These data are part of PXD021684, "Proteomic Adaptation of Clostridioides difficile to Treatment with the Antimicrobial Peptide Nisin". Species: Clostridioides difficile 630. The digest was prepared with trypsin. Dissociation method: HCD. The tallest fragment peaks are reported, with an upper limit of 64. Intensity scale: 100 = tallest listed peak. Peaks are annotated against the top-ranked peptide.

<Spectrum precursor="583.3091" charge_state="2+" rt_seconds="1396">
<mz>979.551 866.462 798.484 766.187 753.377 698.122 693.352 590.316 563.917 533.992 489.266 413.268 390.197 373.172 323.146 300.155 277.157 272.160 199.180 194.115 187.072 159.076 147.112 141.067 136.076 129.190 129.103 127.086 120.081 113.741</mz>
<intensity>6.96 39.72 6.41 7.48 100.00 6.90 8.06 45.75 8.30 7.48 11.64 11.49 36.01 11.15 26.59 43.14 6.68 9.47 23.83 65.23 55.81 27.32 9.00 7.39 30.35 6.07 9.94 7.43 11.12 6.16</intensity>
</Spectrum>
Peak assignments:
129.103	y1-H2O
136.076	Imm-Y
147.112	y1
159.076	a2
187.072	b2
272.160	a3
277.157	int. IY
300.155	b3
373.172	y3-NH3
390.197	y3
489.266	y4
590.316	y5
753.377	y6
866.462	y7
979.551	y8
Best hit: GEIIYTVNEK
Confidence: very strong
Elemental formula: C52H84N12O18; Calculated mass: 1164.6027 Da; Mass error: +0.9 ppm; Backbone bonds with an ion: 7 of 9; From protein: Membrane protein (CD630_14710, Q18BZ0); Protein positions: 155-164; Observed mass: 1164.604 Da; Order taken from the database: G1-E2, N8-E9